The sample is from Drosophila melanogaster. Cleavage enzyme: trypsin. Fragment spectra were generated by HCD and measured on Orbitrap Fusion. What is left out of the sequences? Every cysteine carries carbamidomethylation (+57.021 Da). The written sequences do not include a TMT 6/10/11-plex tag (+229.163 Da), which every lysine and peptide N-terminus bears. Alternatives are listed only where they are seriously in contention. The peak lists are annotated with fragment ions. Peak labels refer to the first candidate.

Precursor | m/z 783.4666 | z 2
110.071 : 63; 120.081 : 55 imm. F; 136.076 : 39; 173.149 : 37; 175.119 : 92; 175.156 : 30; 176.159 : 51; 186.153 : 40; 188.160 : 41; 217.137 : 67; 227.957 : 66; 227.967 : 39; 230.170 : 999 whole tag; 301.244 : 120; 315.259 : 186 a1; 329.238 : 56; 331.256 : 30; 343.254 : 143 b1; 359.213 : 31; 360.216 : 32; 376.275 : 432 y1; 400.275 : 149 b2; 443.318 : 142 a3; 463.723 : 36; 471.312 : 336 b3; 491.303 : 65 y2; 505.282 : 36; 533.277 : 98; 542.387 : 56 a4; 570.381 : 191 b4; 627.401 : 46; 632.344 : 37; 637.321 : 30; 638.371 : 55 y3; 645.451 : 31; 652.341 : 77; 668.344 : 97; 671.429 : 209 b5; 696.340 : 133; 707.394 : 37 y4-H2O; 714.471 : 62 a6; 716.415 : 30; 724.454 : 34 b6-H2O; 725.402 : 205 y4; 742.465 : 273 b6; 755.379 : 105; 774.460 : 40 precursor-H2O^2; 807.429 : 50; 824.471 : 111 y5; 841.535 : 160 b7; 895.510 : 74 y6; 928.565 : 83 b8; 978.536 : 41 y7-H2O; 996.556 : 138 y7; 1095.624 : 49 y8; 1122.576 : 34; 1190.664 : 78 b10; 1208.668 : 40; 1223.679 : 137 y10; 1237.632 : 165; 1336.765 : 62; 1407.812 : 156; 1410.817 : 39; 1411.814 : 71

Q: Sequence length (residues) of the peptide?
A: Residues: 11.

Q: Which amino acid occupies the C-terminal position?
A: Lysine, K.

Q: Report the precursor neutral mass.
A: (m/z − 1.00728) × 2 = 1564.919 Da.

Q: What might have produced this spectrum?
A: LGAVTAVSFDK
ID confidence: high

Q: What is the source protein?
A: Peptidyl-alpha-hydroxyglycine alpha-amidating lyase 1 (Pal1, Q9V5E1), residues 108 to 118.

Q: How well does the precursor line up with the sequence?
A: The error is -2.8 ppm, given a calculated m/z of 783.4688.

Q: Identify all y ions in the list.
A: y1, y2, y3, y4, y5, y6, y7, y8 and y10.